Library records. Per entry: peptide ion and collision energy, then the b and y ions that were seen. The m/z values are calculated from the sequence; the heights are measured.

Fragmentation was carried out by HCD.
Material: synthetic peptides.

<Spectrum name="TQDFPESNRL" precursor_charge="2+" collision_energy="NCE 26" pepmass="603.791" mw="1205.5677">
<masses>132.102 230.114 288.203 345.140 358.190 402.246 431.725 489.278 492.209 538.244 553.267 589.262 618.321 715.373 718.304 862.442 977.469 1105.527</masses>
<heights>3 359 7 416 52 13 26 57 118 13 28 5 46 1000 7 269 639 4</heights>
<assignment>"y1" "b2" "y2" "b3" "y6++" "y3" "y7++" "y4" "b4" "b9++" "y9++" "b5" "y5" "y6" "b6" "y7" "y8" "y9"</assignment>
</Spectrum>

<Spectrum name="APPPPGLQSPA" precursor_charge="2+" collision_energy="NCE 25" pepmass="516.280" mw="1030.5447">
<masses>169.097 187.108 266.150 274.140 363.203 402.198 517.277 572.304 630.361 669.357 758.420 766.409 845.452 863.462</masses>
<heights>135 1000 53 257 66 13 35 11 62 59 244 41 645 126</heights>
<assignment>"b2" "y2" "b3" "y3" "b4" "y4" "b6" "y6" "b7" "y7" "b8" "y8" "b9" "y9"</assignment>
</Spectrum>

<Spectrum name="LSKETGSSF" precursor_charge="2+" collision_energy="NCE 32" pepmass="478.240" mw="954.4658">
<masses>166.086 201.123 253.118 308.669 329.218 340.150 352.185 378.182 395.701 397.172 458.261 498.219 559.309 616.330 627.262 703.362 755.357 790.394 842.389</masses>
<heights>1000 96 455 9 28 21 8 7 5 18 70 60 49 60 25 100 231 88 412</heights>
<assignment>"y1" "b2" "y2" "b6++" "b3" "y3" "b7++" "y7++" "b8++" "y4" "b4" "y5" "b5" "b6" "y6" "b7" "y7" "b8" "y8"</assignment>
</Spectrum>